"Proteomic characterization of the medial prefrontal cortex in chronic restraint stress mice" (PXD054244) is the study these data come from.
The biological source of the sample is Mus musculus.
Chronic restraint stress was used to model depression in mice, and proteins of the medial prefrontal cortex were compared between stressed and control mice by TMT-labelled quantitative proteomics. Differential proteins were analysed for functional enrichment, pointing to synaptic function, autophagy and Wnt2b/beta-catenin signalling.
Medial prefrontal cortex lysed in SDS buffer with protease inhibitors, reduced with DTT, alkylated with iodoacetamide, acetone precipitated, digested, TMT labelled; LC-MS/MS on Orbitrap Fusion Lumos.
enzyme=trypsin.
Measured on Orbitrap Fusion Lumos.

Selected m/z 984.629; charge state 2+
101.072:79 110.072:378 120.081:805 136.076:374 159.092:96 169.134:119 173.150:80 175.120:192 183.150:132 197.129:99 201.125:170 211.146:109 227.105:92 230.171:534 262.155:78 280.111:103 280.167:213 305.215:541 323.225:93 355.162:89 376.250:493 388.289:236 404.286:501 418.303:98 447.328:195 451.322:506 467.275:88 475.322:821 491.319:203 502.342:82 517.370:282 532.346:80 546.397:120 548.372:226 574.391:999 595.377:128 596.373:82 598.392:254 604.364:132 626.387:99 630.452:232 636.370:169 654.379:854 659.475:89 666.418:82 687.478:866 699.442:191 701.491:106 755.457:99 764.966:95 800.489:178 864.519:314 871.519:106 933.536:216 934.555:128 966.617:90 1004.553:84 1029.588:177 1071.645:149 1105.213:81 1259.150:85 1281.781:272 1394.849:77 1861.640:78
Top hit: (+304.21)-AVVLPISLATTFK(+304.21)
Confidence: 99%
Modifications: a TMTpro tag on the N-terminus and a TMTpro tag on K13
Formula: C81[13C]14H160N16[15N]4O23
Calculated mass: 1967.2316 Da
Matched intensity: 47%
Backbone bonds with an ion: 10 of 12
Species: Mus musculus
Precursor neutral mass: 1967.243 Da
Residues whose order the peaks leave open: P5-I6, S7-L8
Labelled peaks:
101.072 79 unknown
110.072 378 unknown
120.081 805 F immonium
136.076 374 unknown
159.092 96 unknown
169.134 119 unknown
173.150 80 unknown
175.120 192 unknown
183.150 132 int. LP-CO
197.129 99 unknown
201.125 170 int. IS
211.146 109 int. LP
227.105 92 unknown
230.171 534 unknown
262.155 78 unknown
280.111 103 unknown
280.167 213 unknown
305.215 541 intact tag
323.225 93 unknown
355.162 89 unknown
376.250 493 b1
388.289 236 unknown
404.286 501 unknown
418.303 98 unknown
447.328 195 a2
451.322 506 y1
467.275 88 unknown
475.322 821 b2
491.319 203 unknown
502.342 82 unknown
517.370 282 unknown
532.346 80 unknown
546.397 120 a3
548.372 226 unknown
574.391 999 b3
595.377 128 unknown
596.373 82 unknown
598.392 254 y2
604.364 132 unknown
626.387 99 unknown
630.452 232 unknown
636.370 169 unknown
654.379 854 unknown
659.475 89 unknown
666.418 82 unknown
687.478 866 b4
699.442 191 y3
701.491 106 unknown
755.457 99 unknown
764.966 95 unknown
800.489 178 y4
864.519 314 unknown
871.519 106 y5
933.536 216 unknown
934.555 128 unknown
966.617 90 unknown
1004.553 84 unknown
1029.588 177 unknown
1071.645 149 y7
1105.213 81 unknown
1259.150 85 unknown
1281.781 272 y9
1394.849 77 y10
1861.640 78 unknown